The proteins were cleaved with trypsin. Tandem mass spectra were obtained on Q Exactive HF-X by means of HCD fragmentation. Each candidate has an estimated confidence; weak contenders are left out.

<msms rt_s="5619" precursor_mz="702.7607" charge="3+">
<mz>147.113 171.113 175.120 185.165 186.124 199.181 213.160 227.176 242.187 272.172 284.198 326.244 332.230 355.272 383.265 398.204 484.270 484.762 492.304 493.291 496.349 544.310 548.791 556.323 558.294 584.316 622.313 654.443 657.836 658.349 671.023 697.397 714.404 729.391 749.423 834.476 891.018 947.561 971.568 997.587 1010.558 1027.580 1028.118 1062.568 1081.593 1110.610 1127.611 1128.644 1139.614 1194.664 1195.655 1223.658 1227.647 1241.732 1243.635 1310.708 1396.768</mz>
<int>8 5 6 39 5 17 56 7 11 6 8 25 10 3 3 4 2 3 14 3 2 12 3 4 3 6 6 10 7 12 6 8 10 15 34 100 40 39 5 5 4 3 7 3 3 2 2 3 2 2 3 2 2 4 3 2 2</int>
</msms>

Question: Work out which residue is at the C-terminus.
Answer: R, that is, arginine.

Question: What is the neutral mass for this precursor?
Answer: 2105.260 Da, which is the difference m/z − 1.00728 multiplied by 3.

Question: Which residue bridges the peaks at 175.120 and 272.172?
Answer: With a residue mass of 97.053, proline (P) matches the gap of 97.052.

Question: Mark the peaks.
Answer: 175.120 y1 +R, 272.172 y2 +P, 654.443 y5 +RIL, 492.304 y8++ +LTD, 749.423 y13++, 834.476 y15++ +GI, 891.018 y16++ +I, 947.561 y17++ +L, 213.160 b2 +LV, 326.244 b3 +L, 496.349 b5 +IG, 1081.593 y9-NH3, 185.165 a2, 171.113 IG internal, 199.181 LI-CO internal, 227.176 LI internal, 284.198 LIG internal, 383.265 VLIG internal

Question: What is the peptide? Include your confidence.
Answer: {"LVLIGIANTLDLTDRILPR": 0.99}